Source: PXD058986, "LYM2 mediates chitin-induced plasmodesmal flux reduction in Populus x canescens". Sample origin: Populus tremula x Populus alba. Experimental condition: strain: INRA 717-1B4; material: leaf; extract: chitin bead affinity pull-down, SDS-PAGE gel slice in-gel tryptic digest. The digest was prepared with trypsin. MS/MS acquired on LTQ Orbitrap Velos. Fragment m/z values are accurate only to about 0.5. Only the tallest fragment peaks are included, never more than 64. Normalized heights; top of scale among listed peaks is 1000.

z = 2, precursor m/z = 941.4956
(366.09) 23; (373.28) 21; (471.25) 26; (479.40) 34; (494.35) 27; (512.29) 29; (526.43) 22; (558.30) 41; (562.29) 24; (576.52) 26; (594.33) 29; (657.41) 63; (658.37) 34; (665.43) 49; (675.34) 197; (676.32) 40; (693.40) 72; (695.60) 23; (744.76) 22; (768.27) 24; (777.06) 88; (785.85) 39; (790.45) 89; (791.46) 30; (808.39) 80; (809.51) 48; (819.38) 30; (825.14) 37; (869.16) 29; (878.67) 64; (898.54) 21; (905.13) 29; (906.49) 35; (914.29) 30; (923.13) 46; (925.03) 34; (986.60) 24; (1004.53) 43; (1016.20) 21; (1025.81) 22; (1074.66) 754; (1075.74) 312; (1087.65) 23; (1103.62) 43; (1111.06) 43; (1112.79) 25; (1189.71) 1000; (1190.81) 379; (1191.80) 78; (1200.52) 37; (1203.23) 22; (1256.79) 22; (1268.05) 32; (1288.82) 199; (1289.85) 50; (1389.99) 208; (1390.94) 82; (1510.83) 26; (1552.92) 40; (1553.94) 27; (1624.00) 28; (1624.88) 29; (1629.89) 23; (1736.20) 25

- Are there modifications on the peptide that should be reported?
  None to report.

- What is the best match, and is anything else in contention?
  #1 SEIYTVDPVNVEYILK, confident, 99%

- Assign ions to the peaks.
  373.28 [y3], 594.33 [b5], 675.34 [b6-H2O], 676.32 [b6-H2O isotope], 693.40 [b6], 695.60 [y12^2+], 777.06 [y13^2+], 790.45 [b7-H2O], 791.46 [b7-H2O isotope], 808.39 [b7], 809.51 [b7 isotope], 878.67 [y7], 986.60 [b9-H2O], 1004.53 [b9], 1074.66 [y9], 1075.74 [y9 isotope], 1189.71 [y10], 1190.81 [y10 isotope], 1288.82 [y11], 1289.85 [y11 isotope], 1389.99 [y12], 1390.94 [y12 isotope], 1552.92 [y13], 1553.94 [y13 isotope]

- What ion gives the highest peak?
  Ion y10 is the peak at m/z 1189.71: the last 10 residues (DPVNVEYILK), charge 1+.